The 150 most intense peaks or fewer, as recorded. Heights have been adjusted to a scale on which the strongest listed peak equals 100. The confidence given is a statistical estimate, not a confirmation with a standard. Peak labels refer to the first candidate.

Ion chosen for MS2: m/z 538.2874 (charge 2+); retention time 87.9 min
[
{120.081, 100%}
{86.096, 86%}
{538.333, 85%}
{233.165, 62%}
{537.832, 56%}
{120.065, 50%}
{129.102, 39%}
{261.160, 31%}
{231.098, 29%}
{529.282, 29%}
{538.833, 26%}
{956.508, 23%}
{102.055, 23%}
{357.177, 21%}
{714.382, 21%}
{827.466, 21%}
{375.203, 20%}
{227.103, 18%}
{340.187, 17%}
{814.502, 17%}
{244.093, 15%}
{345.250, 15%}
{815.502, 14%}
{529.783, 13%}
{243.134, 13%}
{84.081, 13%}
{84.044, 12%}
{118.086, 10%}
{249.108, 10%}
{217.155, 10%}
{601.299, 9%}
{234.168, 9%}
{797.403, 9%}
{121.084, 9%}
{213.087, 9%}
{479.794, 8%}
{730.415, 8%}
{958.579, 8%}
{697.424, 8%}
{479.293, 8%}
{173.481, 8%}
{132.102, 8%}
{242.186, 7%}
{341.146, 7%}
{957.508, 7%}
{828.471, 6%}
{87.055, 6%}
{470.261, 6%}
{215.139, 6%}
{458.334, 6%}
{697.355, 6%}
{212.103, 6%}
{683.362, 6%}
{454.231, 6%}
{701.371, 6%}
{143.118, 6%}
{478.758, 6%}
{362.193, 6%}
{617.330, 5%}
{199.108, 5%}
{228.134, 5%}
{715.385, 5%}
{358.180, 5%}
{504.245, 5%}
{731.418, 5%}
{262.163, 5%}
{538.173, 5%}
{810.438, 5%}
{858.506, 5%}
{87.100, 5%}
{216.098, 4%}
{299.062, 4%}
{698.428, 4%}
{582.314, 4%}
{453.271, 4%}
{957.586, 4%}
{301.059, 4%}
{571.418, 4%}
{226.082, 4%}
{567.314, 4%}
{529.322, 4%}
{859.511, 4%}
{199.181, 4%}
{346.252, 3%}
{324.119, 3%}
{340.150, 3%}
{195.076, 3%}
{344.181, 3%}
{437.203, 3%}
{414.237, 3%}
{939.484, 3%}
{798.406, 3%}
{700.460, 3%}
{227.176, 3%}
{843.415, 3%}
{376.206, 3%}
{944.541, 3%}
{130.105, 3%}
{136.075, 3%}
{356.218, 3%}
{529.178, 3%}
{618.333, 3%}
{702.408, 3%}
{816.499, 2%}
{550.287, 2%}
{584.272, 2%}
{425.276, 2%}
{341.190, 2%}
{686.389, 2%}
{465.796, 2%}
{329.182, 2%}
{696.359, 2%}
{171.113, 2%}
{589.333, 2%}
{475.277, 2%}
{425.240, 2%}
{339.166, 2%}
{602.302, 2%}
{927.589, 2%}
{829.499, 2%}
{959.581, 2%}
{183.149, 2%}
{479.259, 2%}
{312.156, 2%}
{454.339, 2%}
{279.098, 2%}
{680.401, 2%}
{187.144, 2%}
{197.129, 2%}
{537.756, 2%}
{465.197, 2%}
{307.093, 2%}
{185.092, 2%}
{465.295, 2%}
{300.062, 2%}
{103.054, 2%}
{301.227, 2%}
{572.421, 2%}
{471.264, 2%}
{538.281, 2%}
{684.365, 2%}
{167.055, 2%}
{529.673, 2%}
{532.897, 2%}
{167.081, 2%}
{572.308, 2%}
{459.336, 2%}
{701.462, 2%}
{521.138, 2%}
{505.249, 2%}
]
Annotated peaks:
m/z 120.065: y1 +T
m/z 249.108: y2 +E
m/z 362.193: y3 +L
m/z 475.277: y4 +L
m/z 701.371: y6 +PE
m/z 261.160: b2 +FL
m/z 375.203: b3 +N
m/z 601.299: b5 +PE
m/z 714.382: b6 +L
m/z 827.466: b7 +L
m/z 956.508: b8 +E
m/z 102.055: y1-H2O
m/z 231.098: y2-H2O
m/z 344.181: y3-H2O
m/z 683.362: y6-H2O
m/z 797.403: y7-H2O
m/z 584.272: b5-NH3
m/z 697.355: b6-NH3
m/z 810.438: b7-NH3
m/z 939.484: b8-NH3
m/z 233.165: a2
m/z 686.389: a6
m/z 529.282: precursor-H2O^2
m/z 199.108: int PE-CO
m/z 199.181: int LL-CO
m/z 212.103: int NP
m/z 215.139: int EL-CO
m/z 227.103: int PE
m/z 227.176: int LL
m/z 228.134: int LN
m/z 243.134: int EL
m/z 340.187: int PEL
m/z 341.146: int NPE
m/z 356.218: int ELL
m/z 453.271: int PELL
m/z 454.231: int LNPE
m/z 582.314: int PELLE
m/z 84.044: Imm-E-H2O
m/z 86.096: Imm-L/I
m/z 87.055: Imm-N
m/z 120.081: Imm-F
m/z 87.100: Imm-L/I isotope
m/z 121.084: Imm-F isotope
m/z 234.168: a2 isotope
m/z 262.163: b2 isotope
m/z 341.190: int PEL isotope
m/z 376.206: b3 isotope
m/z 529.783: precursor-H2O^2 isotope
m/z 602.302: b5 isotope
m/z 684.365: y6-H2O isotope
m/z 715.385: b6 isotope
m/z 798.406: y7-H2O isotope
m/z 828.471: b7 isotope
m/z 957.508: b8 isotope
Peptide matches:
1) FLNPELLET | confident
Modified residues: none
Error: +0.5 ppm
Bond coverage: 6 of 8
Species: Homo sapiens
Measured neutral mass: 1074.560 Da
Residues whose order the peaks leave open: F1-L2, P4-E5
Likely also present: FLNELIKVV (2+, m/z 537.83): y1 118.086, y2 217.155, y3 345.250, y4 458.334, b4 504.245, y5 571.418, b5 617.330, y6 700.460, b6 730.415, y7 814.502, b7 858.506, y8 927.589

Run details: Sampled organism(s): Homo sapiens. Experimental condition: run type: fraction series; strain: SK-N-MC expressing HLA-A*02:01; material: cells; health: Ewing sarcoma; treatment: interferon gamma; dose: 100 IU/mL; time: 24 h; extract: HLA class I peptides (bb7.2 immunoprecipitation); fraction: 4. The analysis was done without digesting the sample with a protease. These are HCD spectra acquired on Orbitrap Fusion.